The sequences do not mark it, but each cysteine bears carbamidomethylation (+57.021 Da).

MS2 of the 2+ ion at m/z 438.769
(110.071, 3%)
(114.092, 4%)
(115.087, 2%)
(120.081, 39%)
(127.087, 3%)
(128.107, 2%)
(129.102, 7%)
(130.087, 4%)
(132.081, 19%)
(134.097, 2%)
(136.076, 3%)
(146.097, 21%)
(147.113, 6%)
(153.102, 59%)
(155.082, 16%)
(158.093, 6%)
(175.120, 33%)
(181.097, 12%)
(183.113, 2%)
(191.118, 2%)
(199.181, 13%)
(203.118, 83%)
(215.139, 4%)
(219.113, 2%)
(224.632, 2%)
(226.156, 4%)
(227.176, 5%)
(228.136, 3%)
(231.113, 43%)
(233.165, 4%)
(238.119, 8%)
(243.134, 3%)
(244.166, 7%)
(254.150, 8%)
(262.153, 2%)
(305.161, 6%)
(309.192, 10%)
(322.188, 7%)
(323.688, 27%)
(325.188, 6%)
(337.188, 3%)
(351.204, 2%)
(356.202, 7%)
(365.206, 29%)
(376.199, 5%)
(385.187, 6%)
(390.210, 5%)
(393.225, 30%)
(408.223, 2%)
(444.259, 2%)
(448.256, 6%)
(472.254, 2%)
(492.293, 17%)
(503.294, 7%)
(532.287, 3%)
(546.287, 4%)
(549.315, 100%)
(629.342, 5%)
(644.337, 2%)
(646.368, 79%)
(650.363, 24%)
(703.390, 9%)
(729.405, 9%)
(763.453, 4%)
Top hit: LLFLQSR
Conf.: 98%
Next best: none close
Mods: none | Monoisotopic mass: 875.5229 Da | Matched intensity: 16% | From protein: Telomere length regulation protein TEL2 homolog (TELO2, Q9Y4R8) | Residues: 303-309 | Observed mass: 875.523 Da
Assigned peaks: 120.081 = immonium F, 158.093 = y1-NH3, 175.120 = y1, 199.181 = a2, 227.176 = b2, 262.153 = y2, 390.210 = y3, 503.294 = y4, 650.363 = y5, 763.453 = y6

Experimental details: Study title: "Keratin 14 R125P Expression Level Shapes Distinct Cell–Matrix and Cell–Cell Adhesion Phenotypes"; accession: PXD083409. Source species: Homo sapiens. Conditions of this sample: material: integrin adhesion complexes from keratinocytes; time: 72 h culture; extract: DTBP-crosslinked integrin adhesion complex isolation, in-gel trypsin digestion. Proteolytic enzyme: trypsin. Instrument: Q Exactive HF.